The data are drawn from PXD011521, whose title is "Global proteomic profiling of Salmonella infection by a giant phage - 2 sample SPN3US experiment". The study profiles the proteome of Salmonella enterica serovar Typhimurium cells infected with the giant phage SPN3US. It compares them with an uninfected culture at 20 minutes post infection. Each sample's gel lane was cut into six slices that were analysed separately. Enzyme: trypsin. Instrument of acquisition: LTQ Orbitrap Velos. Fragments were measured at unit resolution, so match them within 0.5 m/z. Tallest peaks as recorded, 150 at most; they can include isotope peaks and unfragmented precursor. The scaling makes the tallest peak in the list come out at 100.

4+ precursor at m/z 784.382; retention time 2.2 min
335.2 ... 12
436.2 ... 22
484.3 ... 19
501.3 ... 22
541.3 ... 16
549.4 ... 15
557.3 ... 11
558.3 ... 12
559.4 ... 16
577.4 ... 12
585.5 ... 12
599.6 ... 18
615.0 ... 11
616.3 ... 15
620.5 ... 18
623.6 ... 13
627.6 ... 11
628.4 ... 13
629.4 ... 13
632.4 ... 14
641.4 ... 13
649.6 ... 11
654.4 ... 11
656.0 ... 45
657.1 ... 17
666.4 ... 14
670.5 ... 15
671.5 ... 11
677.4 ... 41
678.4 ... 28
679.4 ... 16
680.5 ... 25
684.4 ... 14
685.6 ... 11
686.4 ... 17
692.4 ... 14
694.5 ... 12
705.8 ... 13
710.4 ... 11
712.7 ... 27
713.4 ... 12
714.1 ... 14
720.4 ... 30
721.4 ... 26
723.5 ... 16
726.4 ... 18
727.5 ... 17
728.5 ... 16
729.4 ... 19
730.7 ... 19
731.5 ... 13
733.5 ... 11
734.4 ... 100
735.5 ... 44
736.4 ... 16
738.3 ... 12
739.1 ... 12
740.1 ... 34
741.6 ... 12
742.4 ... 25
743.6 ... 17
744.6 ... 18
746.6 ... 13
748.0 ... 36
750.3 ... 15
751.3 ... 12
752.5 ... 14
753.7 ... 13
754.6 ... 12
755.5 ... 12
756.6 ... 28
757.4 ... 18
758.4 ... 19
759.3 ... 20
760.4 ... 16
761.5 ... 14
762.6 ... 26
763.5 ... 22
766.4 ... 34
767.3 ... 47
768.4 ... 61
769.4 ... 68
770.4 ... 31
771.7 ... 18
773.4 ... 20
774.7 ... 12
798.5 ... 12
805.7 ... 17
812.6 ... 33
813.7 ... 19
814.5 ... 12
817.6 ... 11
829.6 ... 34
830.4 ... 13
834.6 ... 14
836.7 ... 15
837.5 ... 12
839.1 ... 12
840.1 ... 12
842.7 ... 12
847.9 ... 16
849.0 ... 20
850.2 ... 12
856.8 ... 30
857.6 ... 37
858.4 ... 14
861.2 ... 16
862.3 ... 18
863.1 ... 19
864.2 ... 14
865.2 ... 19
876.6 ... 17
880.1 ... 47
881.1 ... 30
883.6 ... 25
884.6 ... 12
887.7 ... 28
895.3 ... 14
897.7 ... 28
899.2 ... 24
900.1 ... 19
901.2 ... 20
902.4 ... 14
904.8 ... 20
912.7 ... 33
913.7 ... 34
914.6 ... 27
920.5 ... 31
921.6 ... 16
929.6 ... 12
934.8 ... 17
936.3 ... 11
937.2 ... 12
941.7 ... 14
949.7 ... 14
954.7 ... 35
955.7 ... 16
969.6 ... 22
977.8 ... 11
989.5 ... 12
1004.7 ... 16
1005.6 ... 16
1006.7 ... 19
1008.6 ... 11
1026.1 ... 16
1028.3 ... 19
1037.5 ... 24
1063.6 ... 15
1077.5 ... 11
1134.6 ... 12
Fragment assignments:
335.2	y3+
436.2	y4+
549.4	y5+
656.0	y14++
677.4	y7+
734.4	y8+
735.5	y8+ iso1
748.0	y16++
829.6	y17++
880.1	y18++
920.5	y10+
921.6	y10+ iso1
941.7	b19++
1008.6	y21++
Likeliest peptide: SLLNQNGDGYGGSLTYAIGEGFSVGGAITTSK
Confidence: strong, 90%
Explained intensity: 16%; Cleavages seen: 12 of 31; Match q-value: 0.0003; Precursor neutral mass: 3133.499 Da; Stretches of unproven order: S1-G11, G12-L14, A17-I18, E20-F22, S23-V24, G26-A27, T30-K32